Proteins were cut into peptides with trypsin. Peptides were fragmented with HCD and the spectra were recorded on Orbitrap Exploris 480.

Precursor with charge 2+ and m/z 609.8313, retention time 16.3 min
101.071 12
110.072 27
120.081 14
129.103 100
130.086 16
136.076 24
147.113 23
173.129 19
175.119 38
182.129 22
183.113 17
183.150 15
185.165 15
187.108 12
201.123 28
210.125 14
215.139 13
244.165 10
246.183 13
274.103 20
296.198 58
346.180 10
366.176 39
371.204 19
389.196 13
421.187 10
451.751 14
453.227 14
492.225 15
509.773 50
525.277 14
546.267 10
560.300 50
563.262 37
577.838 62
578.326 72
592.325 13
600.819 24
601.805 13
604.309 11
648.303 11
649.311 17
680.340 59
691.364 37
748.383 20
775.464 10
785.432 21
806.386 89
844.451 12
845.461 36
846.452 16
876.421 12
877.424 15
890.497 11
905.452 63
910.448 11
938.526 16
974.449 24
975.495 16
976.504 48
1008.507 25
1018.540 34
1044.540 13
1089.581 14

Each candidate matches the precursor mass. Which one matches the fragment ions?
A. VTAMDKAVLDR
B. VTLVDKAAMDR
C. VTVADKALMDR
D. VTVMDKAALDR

The answer is B, VTLVDKAAMDR. Tally of matched b and y ions: 6 for A, 14 for B, 7 for C and 7 for D.

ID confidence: confident, 99%
Peak identities: {"173.129": "a2", "175.119": "y1", "183.113": "b2-H2O", "201.123": "b2", "296.198": "b3-H2O", "346.180": "y6++", "421.187": "y3", "453.227": "y8++", "492.225": "y4", "509.773": "y9++", "560.300": "y10++", "563.262": "y5", "600.819": "precursor-H2O++", "691.364": "y6", "806.386": "y7", "905.452": "y8", "1018.540": "y9", "1044.540": "b10"}